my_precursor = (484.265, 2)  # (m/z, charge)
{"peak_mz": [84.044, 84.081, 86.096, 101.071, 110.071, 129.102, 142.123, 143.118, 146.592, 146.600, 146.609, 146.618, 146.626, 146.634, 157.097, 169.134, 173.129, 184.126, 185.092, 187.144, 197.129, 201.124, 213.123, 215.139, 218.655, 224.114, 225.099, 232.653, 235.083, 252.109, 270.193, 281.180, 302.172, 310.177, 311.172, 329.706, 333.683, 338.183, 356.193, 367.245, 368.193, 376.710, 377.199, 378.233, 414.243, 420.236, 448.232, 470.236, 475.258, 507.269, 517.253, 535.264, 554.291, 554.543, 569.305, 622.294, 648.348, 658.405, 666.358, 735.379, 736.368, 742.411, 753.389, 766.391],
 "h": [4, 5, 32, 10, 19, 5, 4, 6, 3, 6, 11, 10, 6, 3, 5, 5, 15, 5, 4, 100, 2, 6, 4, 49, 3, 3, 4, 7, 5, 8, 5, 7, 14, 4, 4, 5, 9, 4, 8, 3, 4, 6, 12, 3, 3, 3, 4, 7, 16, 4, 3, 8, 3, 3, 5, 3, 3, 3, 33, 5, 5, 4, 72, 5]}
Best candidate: TLSPVNHSL
P(correct): 99%
Mods: none
Theoretical neutral mass: 966.5134 Da
Intensity explained: 71%
Bond coverage: 5 of 8
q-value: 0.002
Source protein: Mothers against decapentaplegic homolog 2 (SMAD2, Q15796)
Position in protein: 253-261
Taxon: Homo sapiens
Residues whose order the peaks leave open: T1-L2, H7-L9
Fragment assignments: {"86.096": "imm. L/I", "110.071": "imm. H", "157.097": "internal-SP-CO", "185.092": "internal-SP", "187.144": "a2+", "197.129": "b2-H2O+", "201.124": "y2-H2O+", "215.139": "b2+", "224.114": "internal-NH-CO", "225.099": "internal-HS", "252.109": "internal-NH", "302.172": "b3+", "311.172": "internal-PVN", "333.683": "y6++", "338.183": "y3-H2O+", "356.193": "y3+", "368.193": "y7-H2O++", "377.199": "y7++", "448.232": "internal-PVNH", "470.236": "y4+", "475.258": "prec-H2O++", "535.264": "internal-PVNHS", "569.305": "y5+", "648.348": "y6-H2O+", "666.358": "y6+", "735.379": "y7-H2O+", "736.368": "y7-NH3+", "753.389": "y7+"}

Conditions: This sample is of Homo sapiens origin. Sample details: run type: fraction series; strain: SK-N-MC expressing HLA-A*02:01; material: cells; health: Ewing sarcoma; treatment: interferon gamma; dose: 100 IU/mL; time: 24 h; extract: HLA class I peptides (bb7.2 immunoprecipitation); fraction: 4. The peptides under study were measured in the absence of a protease digestion step. Recorded with HCD fragmentation (instrument: Orbitrap Fusion).